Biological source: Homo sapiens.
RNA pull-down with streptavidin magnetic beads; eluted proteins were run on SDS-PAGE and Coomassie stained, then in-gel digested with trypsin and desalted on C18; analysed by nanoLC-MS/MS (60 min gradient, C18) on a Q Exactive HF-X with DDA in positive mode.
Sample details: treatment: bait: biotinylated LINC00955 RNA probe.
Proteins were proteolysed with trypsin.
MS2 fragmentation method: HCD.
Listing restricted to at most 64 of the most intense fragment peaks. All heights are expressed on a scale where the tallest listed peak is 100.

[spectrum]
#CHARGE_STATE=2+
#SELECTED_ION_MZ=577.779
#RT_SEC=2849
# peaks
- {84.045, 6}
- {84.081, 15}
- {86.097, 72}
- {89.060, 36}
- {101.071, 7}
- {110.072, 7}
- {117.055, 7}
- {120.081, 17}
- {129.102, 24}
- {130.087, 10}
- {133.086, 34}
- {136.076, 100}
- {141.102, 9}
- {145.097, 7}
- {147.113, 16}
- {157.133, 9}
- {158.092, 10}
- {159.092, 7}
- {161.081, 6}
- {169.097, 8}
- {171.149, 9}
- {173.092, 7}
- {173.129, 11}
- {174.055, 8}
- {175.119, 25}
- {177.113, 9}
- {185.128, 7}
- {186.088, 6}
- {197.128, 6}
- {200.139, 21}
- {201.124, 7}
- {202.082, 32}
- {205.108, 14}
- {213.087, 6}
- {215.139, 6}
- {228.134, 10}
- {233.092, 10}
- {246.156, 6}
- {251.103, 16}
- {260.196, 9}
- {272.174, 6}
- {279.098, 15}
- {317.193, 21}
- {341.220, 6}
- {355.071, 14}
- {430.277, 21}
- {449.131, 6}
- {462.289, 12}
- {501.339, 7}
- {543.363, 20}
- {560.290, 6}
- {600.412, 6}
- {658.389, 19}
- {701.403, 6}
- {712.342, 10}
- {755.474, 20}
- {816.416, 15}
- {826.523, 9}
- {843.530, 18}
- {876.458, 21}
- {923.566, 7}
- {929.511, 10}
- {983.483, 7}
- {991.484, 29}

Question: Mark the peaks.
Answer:
* 175.12 = y1
* 246.16 = y2
* 317.19 = y3
* 430.28 = y4
* 543.36 = y5
* 658.39 = y6
* 876.46 = y7
* 991.48 = y8
* 279.10 = b2
* 158.09 = y1-17
* 251.10 = a2
* 157.13 = int. LA-28
* 185.13 = int. LA
* 449.13 = int. DW[Dioxidation]D
* 86.10 = Imm-L/I
* 136.08 = Imm-Y
* 159.09 = Imm-W

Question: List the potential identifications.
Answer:
#1 YDW[Dioxidation]DLLAAR [0.90]

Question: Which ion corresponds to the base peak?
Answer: Ion Imm-Y is the peak at m/z 136.076: the immonium ion of tyrosine.

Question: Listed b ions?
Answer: b2.